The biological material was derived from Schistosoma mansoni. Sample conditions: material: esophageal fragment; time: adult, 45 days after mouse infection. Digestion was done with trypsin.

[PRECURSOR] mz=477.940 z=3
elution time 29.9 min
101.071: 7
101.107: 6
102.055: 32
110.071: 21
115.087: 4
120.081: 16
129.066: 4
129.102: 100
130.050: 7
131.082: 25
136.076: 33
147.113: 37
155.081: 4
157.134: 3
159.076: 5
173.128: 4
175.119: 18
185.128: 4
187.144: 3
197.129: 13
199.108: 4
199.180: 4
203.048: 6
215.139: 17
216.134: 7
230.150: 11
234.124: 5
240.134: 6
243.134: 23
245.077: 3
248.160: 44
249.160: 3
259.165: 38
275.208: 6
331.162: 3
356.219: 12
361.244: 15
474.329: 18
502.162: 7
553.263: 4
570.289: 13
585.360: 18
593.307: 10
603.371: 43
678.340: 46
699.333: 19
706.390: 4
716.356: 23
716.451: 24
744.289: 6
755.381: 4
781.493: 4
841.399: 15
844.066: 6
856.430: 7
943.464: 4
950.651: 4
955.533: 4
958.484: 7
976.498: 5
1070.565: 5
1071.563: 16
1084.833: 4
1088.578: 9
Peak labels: 147.113 [y1+], 248.160 [y2+], 361.244 [y3+], 474.329 [y4+], 603.371 [y5+], 716.451 [y6+], 1088.578 [y9+], 216.134 [b2+], 716.356 [b6+], 958.484 [b8+], 1071.563 [b9+], 129.102 [y1-H2O+], 230.150 [y2-H2O+], 585.360 [y5-H2O+], 1070.565 [y9-H2O+], 199.108 [b2-NH3+], 570.289 [b5-H2O+], 699.333 [b6-NH3+], 101.107 [a1+], 331.162 [int SKD], 356.219 [int IEL], 101.071 [Imm-Q], 102.055 [Imm-E]
Top hit: KSKDEQIELLTK (very strong, 99%)
Mods: none
Formula: C62H110N16O22
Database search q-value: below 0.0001
Protein: Tr-type G domain-containing protein (A0A5K4F8X9)
Position in protein: 299-310